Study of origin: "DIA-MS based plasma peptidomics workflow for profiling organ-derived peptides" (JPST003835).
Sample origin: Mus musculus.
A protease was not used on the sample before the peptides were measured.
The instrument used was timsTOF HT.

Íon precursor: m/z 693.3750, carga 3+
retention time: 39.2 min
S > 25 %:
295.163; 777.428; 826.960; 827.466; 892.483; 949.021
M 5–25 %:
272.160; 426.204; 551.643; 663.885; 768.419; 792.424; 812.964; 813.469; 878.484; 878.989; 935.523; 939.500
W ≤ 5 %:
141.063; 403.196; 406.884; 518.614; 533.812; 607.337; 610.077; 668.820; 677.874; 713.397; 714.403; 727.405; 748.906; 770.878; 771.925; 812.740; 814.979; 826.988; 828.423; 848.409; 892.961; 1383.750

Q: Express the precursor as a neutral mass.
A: Using (m/z − 1.00728) × 3, the mass is 2077.103 Da.

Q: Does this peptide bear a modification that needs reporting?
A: Negative.

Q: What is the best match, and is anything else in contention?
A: SLAMTKPDRQLIAQVMLY
Reliability: 99%

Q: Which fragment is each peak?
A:
- y2, 295.163
- y3, 426.204
- y16++, 939.500
- b3, 272.160
- b4, 403.196
- b12++, 677.874
- b13++, 713.397
- b14++, 777.428
- b15++, 826.960
- b16++, 892.483
- b17++, 949.021
- b14-H2O++, 768.419
- b15++ isotope, 827.466